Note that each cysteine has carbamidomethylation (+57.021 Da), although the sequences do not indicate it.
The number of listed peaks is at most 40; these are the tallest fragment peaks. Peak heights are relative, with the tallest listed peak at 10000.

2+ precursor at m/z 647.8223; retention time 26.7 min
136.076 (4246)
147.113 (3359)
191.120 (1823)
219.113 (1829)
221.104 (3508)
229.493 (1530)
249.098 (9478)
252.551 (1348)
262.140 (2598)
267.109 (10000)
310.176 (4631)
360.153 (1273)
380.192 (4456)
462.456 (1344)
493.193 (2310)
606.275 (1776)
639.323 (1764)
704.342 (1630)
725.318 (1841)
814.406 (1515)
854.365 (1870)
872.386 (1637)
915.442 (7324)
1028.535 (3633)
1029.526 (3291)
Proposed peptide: EHITFDEIYK
Conf.: 99%
Calculated monoisotopic mass: 1293.6241 Da; Share of listed intensity explained: 70%; Neutral mass: 1293.630 Da; Order taken from the database: E1-H2, F5-E7
Annotated peaks:
- 147.113: y1
- 310.176: y2
- 814.406: y6
- 915.442: y7
- 1028.535: y8
- 267.109: b2
- 380.192: b3
- 872.386: b7
- 249.098: b2-H2O
- 725.318: b6-H2O
- 854.365: b7-H2O
- 493.193: int TFDE
- 136.076: Y immonium

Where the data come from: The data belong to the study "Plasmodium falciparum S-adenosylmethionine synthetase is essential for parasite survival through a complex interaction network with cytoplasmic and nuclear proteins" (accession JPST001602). Recorded for this sample: organism: Plasmodium falciparum; strain: NF54; extract: streptavidin pull-down of biotinylated proteins; method: nanoLC-MS/MS Orbitrap Exploris 480 DDA positive mode. Protease used: trypsin. Ions fragmented via HCD.